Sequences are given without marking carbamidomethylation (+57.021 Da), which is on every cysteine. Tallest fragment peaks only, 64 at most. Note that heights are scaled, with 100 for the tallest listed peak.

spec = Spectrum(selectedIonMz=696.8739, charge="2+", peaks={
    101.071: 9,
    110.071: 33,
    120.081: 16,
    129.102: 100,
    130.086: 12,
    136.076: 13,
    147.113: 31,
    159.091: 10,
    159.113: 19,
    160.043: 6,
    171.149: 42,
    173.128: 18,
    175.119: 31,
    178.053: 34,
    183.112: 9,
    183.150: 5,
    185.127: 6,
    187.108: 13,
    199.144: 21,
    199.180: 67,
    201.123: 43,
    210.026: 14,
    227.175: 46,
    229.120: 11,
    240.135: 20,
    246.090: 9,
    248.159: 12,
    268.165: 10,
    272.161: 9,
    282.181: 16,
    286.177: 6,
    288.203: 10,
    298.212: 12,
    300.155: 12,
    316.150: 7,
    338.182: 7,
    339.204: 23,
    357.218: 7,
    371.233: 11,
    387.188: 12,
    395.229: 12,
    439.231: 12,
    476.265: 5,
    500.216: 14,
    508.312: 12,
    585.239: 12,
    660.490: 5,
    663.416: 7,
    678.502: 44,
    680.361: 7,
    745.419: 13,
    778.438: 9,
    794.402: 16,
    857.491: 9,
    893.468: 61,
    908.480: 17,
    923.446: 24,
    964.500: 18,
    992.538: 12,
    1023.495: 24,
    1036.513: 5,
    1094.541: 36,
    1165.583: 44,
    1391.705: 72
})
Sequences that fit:
1. ISVEAVNGDIFTK (99%)
Elemental formula: C62H101N15O21 | Calculated monoisotopic mass: 1391.7296 Da | Explained intensity: 32% | Bond coverage: 9 of 12 | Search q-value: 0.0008 | Neutral mass: 1391.733 Da | Residues the ladder does not order: I1-S2, V3-E4, G8-D9
Peak annotations: 120.081 (immonium F); 129.102 (y(1)-H2O); 130.086 (y(1)-NH3); 147.113 (y(1)); 173.128 (a(2)); 183.112 (b(2)-H2O); 201.123 (b(2)); 248.159 (y(2)); 282.181 (b(3)-H2O); 300.155 (int VEA); 316.150 (int SVE); 387.188 (int SVEA); 395.229 (y(3)); 508.312 (y(4)); 680.361 (y(6)); 794.402 (y(7)); 893.468 (y(8)); 964.500 (y(9))

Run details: Proteolysis: trypsin. Instrument for these spectra: Orbitrap Fusion. The peak lists were processed by MaxQuant, which moves fragments of known charge to their 1+ m/z.